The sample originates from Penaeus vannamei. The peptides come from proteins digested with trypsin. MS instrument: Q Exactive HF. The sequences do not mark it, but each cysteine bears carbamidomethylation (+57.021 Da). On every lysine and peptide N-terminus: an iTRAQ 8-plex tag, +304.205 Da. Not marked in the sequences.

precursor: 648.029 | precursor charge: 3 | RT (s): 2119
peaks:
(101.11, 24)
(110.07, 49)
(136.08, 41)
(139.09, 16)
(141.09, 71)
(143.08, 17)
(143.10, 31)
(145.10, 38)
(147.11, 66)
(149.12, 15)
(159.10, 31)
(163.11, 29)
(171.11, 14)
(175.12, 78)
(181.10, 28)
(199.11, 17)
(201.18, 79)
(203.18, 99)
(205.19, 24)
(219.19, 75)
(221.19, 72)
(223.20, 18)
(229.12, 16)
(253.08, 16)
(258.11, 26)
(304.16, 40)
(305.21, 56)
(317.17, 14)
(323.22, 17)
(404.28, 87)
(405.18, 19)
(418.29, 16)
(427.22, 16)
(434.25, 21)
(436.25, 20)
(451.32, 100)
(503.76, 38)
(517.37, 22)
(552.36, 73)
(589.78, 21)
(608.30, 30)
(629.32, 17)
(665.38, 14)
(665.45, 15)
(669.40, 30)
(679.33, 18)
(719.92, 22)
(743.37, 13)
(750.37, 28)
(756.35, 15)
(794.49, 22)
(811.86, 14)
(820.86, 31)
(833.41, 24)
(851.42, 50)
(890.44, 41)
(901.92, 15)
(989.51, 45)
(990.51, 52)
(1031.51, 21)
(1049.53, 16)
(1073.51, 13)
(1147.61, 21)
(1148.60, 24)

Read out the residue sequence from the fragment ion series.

The precursor sits at m/z 648.029 with charge 3+, so the neutral mass is 1941.065 Da.

y ladder, starting at 19.018 for water plus a proton, read from the C-terminus:
y1 451.32: +432.30 = K(+304.21)
y2 552.36: +101.04 = T
y3 665.45: +113.09 = L/I
y4 794.49: +129.04 = E
Subtracting the last y ion from MH+: 1147.58 = a gap (residues unknown)

b ladder, read from the N-terminal end, beginning with a proton (1.007):
b1 436.25: +435.24 = M with the terminal +304.21
b3 608.30: +172.05 = possibly D + G
b4 679.33: +71.03 = A
b5 750.37: +71.04 = A
b6 851.42: +101.05 = T
b8 1049.53: +198.11 = possibly P + T
b9 1148.60: +99.07 = V

Together the steps give M[172.05]AAT[198.11]VELTK, with each open stretch written as its mass. Any L could be I.

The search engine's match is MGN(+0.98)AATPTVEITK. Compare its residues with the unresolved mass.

172.05 = GN(+0.98) (calculated 172.048)
198.11 = PT (calculated 198.100)
Whole peptide: calculated 1941.070 Da, measured 1941.065.

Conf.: secure, 98%
Labelled peaks: 258.11 = internal N(+0.98)AA | 427.22 = internal PTVE | 436.25 = b1+ | 451.32 = y1+ | 552.36 = y2+ | 608.30 = b3+ | 665.45 = y3+ | 679.33 = b4+ | 750.37 = b5+ | 794.49 = y4+ | 833.41 = b6-H2O+ | 851.42 = b6+ | 1031.51 = b8-H2O+ | 1049.53 = b8+ | 1148.60 = b9+